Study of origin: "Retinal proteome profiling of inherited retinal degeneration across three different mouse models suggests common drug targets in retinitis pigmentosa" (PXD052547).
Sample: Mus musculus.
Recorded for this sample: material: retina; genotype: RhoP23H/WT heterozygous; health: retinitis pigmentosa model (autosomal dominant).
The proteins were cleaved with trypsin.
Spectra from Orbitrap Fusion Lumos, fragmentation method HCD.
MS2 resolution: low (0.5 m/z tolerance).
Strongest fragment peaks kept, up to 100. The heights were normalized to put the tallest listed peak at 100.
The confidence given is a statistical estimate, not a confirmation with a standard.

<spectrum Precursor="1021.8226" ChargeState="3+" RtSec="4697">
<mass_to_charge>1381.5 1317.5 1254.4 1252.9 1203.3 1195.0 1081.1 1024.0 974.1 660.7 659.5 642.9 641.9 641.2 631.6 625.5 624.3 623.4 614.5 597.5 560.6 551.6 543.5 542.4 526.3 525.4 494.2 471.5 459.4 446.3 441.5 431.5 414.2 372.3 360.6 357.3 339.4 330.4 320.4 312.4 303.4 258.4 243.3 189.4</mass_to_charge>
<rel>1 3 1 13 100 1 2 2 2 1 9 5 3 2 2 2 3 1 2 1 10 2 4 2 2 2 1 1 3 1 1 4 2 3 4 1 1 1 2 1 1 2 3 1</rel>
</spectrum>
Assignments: -
Candidate: unassigned